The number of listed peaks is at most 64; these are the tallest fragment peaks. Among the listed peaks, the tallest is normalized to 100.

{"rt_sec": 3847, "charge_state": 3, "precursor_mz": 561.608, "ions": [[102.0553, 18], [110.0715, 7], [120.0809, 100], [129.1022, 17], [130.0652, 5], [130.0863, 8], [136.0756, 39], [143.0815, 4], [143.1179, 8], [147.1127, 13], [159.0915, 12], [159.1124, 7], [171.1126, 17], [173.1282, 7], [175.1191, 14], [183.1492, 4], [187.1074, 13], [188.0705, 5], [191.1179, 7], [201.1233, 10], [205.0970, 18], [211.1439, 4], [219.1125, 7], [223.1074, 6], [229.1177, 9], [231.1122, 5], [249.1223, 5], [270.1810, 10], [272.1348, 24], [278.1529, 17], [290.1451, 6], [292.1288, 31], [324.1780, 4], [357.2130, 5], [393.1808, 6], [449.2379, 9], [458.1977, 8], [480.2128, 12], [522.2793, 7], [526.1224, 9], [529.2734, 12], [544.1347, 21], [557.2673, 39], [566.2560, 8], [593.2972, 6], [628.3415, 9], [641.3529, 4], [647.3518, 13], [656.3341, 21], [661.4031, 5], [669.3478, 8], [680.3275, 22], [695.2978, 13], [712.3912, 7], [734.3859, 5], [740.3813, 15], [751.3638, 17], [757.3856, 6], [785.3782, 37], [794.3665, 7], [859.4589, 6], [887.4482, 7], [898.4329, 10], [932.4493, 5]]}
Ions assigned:
y1+ +K: 147.11
y2+ +M: 278.15
y3+ +D: 393.18
y4+ +S: 480.21
y5+ +L: 593.30
y6+ +S: 680.33
y7+ +A: 751.36
y8+ +F: 898.43
b2+ +RN(deam): 272.13
b4+ +EG: 458.20
b5+ +V: 557.27
b6+ +V: 656.33
b7+ +E: 785.38
b8+ +F: 932.45
y1-H2O+: 129.10
y1-NH3+: 130.09
a5+: 529.27
a6+: 628.34
a7+: 757.39
int(SL-CO): 173.13
int(FA-CO): 191.12
int(SL): 201.12
int(FA): 219.11
int(VE): 229.12
imm E: 102.06
imm F: 120.08
Hits:
#1 RN(deam)EGVVEFASLSDMK, 0.99
Cleavages seen: 12 of 14
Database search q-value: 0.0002
From protein: Serine-arginine protein 55 (B52, P26686)
Residues: 156-170
Neutral mass: 1681.802 Da
Order taken from the database: R1-N2, E3-G4

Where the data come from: Taxonomy: Drosophila melanogaster. Proteolytic enzyme: trypsin. Instrument = Q Exactive; fragmentation = HCD.